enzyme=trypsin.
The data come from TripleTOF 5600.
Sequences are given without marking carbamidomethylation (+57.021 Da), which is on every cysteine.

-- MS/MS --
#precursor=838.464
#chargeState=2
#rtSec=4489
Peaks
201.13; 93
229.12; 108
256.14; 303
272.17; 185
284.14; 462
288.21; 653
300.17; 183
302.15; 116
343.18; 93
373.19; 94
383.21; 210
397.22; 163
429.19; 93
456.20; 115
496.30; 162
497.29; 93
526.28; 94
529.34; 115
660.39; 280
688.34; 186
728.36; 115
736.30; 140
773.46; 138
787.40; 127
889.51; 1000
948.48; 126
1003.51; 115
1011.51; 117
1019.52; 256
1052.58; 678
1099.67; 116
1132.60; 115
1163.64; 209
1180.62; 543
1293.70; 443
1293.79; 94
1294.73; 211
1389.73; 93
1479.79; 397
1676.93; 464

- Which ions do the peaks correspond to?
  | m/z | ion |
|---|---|
| 288.21 | y2 +IR |
| 889.51 | y7 |
| 1052.58 | y8 +Y |
| 1180.62 | y9 +Q |
| 1293.70 | y10 +I |
| 1479.79 | y11 +W |
| 383.21 | b3 +VPW |
| 496.30 | b4 +I |
| 787.40 | b6 +QY |
| 272.17 | WI-CO internal |
| 300.17 | WI internal |
| 397.22 | PWI internal |
| 688.34 | PWIQY internal |

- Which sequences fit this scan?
  VPWIQYPIIYDIR
Chance of being right: 0.99

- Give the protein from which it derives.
  Prohibitin (LOC110521844, A0A8K9WLY1), residues 71 to 83.

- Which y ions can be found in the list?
  y2, y7, y8, y9, y10 and y11.

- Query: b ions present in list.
  b3, b4 and b6.